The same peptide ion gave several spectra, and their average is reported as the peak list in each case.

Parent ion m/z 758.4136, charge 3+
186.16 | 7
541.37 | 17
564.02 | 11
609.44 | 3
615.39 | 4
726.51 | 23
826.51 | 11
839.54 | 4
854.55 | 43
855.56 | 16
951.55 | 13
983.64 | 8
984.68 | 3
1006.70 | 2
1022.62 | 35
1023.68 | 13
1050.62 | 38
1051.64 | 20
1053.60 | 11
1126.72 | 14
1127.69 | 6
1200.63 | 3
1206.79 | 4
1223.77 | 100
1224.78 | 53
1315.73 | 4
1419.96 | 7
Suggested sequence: RGAGAQGQQPVPPFQQQILPR (confidence 0.90)
Modifications: none
Intensity explained: 82%
Order not shown by the fragments: R1-Q6, G7-Q8, P13-R21
Marked peaks: y9 at 1126.72, y9(2+) at 564.02, y10 at 1223.77, y12 at 1419.96, b6 at 541.37, b8 at 726.51, b9 at 854.55, b10 at 951.55, b11 at 1050.62, y5-17 at 609.44, y10-17 at 1206.79, a2 at 186.16, a9 at 826.51, b9 13C at 855.56, b11 13C at 1051.64, y9 13C at 1127.69, y10 13C at 1224.78

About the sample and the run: Biological source: Zea mays. These are HCD spectra. Expect fragment mass errors of up to 0.5 m/z.